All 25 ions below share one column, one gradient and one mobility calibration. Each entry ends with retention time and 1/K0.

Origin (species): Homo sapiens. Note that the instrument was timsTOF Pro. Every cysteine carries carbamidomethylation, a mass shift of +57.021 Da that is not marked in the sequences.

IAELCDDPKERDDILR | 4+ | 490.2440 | 43.6 min | 0.827
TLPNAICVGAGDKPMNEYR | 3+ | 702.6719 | 50.9 min | 0.895
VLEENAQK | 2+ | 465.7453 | 12.7 min | 0.817
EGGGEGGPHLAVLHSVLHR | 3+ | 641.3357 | 44.7 min | 0.923
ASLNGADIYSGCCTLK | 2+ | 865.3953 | 50.5 min | 1.075
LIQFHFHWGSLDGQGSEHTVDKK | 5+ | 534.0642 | 56.3 min | 0.805
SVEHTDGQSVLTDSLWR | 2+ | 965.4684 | 58.9 min | 1.150
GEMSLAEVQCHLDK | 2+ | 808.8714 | 48.3 min | 1.066
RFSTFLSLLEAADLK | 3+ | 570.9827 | 92.8 min | 0.882
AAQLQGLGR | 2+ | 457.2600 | 28.5 min | 0.796
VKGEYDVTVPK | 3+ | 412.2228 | 31.8 min | 0.789
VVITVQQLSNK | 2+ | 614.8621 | 46.8 min | 0.925
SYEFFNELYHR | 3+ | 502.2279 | 63.5 min | 0.805
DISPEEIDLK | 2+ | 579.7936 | 55.1 min | 0.907
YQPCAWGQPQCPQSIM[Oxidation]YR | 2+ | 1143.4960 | 58.6 min | 1.204
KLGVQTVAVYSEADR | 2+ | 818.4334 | 43.4 min | 1.048
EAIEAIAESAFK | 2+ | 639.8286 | 68.0 min | 0.947
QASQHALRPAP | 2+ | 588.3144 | 16.6 min | 0.925
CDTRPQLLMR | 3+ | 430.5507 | 35.5 min | 0.829
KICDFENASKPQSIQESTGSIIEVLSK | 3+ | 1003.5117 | 73.2 min | 1.085
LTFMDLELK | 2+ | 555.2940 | 79.6 min | 0.910
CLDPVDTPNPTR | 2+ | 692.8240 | 41.2 min | 0.960
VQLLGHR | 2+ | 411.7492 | 21.1 min | 0.791
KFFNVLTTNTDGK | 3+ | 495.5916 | 48.0 min | 0.764
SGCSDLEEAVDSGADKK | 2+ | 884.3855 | 36.1 min | 1.139